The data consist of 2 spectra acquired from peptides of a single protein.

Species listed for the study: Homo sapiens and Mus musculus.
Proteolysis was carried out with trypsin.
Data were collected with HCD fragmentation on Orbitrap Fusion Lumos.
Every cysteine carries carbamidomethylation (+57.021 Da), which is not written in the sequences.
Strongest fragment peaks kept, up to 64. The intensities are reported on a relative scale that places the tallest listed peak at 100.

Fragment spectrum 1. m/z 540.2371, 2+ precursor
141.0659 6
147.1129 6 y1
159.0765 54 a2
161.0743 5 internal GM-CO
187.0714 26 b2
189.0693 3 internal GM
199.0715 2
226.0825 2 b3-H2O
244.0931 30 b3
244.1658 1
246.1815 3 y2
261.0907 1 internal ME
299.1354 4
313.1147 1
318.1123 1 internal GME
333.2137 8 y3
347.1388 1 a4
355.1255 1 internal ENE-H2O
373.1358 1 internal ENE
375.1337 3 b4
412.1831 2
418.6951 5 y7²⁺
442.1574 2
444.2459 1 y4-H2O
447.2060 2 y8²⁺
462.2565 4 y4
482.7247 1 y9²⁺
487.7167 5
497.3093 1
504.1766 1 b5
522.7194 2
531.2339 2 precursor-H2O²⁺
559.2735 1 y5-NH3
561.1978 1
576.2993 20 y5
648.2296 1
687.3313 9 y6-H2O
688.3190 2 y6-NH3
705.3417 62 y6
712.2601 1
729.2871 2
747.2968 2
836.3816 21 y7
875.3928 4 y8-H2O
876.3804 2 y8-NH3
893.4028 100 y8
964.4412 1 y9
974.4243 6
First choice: DAGMENESVK, probability 0.99

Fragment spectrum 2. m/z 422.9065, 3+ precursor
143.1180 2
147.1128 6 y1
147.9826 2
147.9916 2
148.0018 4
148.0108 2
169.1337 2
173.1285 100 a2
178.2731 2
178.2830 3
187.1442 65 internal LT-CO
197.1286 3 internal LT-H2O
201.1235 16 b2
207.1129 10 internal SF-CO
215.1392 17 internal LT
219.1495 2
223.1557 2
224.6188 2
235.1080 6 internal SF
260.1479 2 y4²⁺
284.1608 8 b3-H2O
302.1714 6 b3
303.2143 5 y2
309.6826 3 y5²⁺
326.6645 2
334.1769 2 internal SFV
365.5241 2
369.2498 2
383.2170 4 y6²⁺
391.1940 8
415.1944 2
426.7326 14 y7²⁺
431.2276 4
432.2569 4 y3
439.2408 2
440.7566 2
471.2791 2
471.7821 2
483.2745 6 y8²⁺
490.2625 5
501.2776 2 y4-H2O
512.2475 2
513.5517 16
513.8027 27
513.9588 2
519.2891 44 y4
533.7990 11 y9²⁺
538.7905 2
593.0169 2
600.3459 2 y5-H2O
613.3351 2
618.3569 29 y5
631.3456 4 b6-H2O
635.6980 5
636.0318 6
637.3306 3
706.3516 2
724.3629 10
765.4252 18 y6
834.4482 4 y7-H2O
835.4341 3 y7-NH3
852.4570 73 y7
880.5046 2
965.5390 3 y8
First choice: SLTLSFVSERK, probability 0.99

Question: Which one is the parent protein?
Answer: Leucine zipper protein 1 (LUZP1, Q86V48, Homo sapiens).

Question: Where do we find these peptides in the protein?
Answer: SLTLSFVSERK (188-198), DAGMENESVK (710-719).

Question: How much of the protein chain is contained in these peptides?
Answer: Covered residues: 21/1076 (2%).